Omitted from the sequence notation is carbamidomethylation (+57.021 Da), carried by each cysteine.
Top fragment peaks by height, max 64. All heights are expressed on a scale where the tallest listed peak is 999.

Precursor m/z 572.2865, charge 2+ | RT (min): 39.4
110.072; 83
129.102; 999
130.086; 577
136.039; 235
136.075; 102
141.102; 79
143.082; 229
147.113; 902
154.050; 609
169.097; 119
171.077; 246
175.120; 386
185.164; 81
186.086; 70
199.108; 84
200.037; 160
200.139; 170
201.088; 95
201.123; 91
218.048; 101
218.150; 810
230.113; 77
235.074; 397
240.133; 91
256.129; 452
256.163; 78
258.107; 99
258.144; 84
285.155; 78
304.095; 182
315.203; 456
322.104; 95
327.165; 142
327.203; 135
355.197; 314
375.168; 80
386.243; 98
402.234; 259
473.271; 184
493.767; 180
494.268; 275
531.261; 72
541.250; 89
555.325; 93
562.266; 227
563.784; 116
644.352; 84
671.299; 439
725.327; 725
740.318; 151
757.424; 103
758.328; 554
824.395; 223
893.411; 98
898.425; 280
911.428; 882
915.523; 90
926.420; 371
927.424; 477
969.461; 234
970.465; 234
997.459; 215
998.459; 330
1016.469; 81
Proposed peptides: {"(fo)-ELREDSPAAK": "85%"}
Precursor error: +1.5 ppm; Explained intensity: 44%; Bond coverage: 5 of 9; From protein: Periaxin (Prx, O55103); Location: 46-55; Protein's organism: Mus musculus; Neutral mass: 1142.558 Da; Order not shown by the fragments: L2-D5, P7-A8
Assigned peaks:
147.113: y1
218.150: y2
386.243: y4
473.271: y5
493.767: y9(2+)
671.299: b5
758.328: b6
926.420: b8
997.459: b9
129.102: y1-H2O
130.086: y1-NH3
200.139: y2-H2O
201.123: y2-NH3
740.318: b6-H2O
898.425: a8
969.461: a9
240.133: internal PAA
256.129: internal SPA
327.165: internal SPAA
970.465: a9 M+1

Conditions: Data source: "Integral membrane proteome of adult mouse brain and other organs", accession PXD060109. Origin (species): Mus musculus. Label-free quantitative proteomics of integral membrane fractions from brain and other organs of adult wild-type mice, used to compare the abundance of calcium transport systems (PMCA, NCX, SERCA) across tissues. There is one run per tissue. Proteins were cut into peptides with trypsin.